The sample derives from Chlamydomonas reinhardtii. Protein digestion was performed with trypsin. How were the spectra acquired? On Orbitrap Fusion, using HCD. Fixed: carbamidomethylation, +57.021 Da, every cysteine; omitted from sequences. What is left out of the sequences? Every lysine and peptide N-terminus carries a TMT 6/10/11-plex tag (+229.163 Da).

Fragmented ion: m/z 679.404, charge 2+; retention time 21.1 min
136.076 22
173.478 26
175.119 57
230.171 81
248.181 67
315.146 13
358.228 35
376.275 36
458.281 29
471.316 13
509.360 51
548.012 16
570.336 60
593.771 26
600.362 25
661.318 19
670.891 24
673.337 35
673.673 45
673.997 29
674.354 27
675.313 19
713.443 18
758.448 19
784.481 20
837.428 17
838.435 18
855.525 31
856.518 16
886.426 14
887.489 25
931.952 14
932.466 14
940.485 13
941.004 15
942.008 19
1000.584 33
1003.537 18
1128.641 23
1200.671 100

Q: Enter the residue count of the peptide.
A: Residues: 11.

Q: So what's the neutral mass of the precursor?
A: That works out to 1356.793 Da: (m/z − 1.00728) × 2.

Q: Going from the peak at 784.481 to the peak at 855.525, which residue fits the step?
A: The separation is 71.044, consistent with alanine (A) at residue mass 71.037.

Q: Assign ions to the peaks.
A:
- 175.119: y1+ +R
- 758.448: y8+
- 887.489: y9+ +E
- 1000.584: y10+ +L
- 358.228: b1+ +Q
- 471.316: b2+ +L
- 600.362: b3+ +E
- 713.443: b4+ +L
- 784.481: b5+ +A
- 855.525: b6+ +A
- 670.891: precursor-NH3++
- 230.171: tag ion

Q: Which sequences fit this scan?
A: QLELAAVGATR
Certainty: very strong

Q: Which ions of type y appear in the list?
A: y1, y8, y9 and y10.

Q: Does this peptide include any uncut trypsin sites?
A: None were missed.

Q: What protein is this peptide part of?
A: BAP29/BAP31 transmembrane domain-containing protein (CHLRE_01g018600v5, A0A2K3E5Z9), residues 135 to 145.